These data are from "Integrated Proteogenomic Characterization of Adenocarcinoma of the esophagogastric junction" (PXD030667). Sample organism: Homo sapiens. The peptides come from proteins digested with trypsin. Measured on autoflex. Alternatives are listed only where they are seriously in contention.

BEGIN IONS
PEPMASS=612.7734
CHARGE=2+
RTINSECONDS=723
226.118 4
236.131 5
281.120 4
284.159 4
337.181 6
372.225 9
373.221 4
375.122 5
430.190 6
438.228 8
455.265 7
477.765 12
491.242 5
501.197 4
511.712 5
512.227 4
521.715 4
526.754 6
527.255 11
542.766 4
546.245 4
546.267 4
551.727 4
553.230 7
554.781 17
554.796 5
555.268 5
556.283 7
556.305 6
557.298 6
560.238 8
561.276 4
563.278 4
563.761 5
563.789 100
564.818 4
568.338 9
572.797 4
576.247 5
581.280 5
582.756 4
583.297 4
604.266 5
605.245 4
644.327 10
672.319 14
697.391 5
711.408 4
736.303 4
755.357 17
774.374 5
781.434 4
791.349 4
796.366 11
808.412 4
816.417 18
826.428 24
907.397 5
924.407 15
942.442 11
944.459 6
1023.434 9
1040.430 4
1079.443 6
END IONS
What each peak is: y3 +PQK (372.225), y4 +T(ph) (553.230), y7 +EEL (924.407), y8 2+ +K (526.754), b4 (430.190), b6 +EL (672.319), y4-H3PO4 (455.265), y5-H3PO4 (568.338), y6-H3PO4 (697.391), y7-H3PO4 (826.428), y8-H3PO4 2+ (477.765), b7-H3PO4 (755.357), a6 (644.327), precursor-H3PO4 2+ (563.789), precursor-NH3 2+ (604.266), internal-PQ (226.118)
Rank 1: GDKEELT(ph)PQK
Conf.: very strong, 99%
Calculated mass: 1223.5435 Da; Precursor mass error: -9.2 ppm; Bond coverage: 5 of 9; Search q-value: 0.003; From protein: Interleukin-32 (IL32, P24001); Position in protein: 217-226; Organism: Homo sapiens; Measured neutral mass: 1223.532 Da